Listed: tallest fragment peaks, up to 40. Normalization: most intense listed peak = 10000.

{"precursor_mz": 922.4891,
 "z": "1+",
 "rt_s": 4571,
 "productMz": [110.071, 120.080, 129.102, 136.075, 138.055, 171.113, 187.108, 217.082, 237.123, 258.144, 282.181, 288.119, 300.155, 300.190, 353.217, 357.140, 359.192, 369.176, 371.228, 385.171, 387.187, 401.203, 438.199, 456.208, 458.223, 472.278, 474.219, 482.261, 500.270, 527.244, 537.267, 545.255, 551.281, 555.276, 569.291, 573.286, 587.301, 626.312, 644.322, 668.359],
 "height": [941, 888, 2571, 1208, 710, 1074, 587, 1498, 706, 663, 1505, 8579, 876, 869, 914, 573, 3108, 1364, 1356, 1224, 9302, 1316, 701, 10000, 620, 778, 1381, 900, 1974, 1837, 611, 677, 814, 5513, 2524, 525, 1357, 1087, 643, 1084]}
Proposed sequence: SEAVISVAF (confidence 99%)
Formula: C42H67N9O14
Calculated mass: 921.4807 Da
Mass error: +1.2 ppm
Intensity explained: 55%
Backbone bonds with an ion: 6 of 8
Protein's organism: Homo sapiens
Neutral mass: 921.482 Da
Order not fixed by the main ion series: S1-E2, A8-F9
Annotation: b4 387.187; b3 288.119; a4 359.192; b6-H2O 569.291; b5 500.270; int(VIS-H2O) 282.181; b2 217.082; b4-H2O 369.176; b6 587.301; int(AVIS) 371.228; b7-H2O 668.359; int(AV) 171.113; b5-H2O 482.261; Imm-F 120.080; int(EAV) 300.155; int(VIS) 300.190; a5 472.278; y2 237.123; int(SVA) 258.144; int(SV) 187.108

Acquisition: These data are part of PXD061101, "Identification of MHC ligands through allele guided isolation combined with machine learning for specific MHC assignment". Species: Homo sapiens. Sample conditions: strain: LP-1; material: cell line MHC class I immunopeptides; extract: 50% acetonitrile C18 elution. Prep note: protease digestion skipped. Spectra were acquired by HCD fragmentation; the instrument was Q Exactive.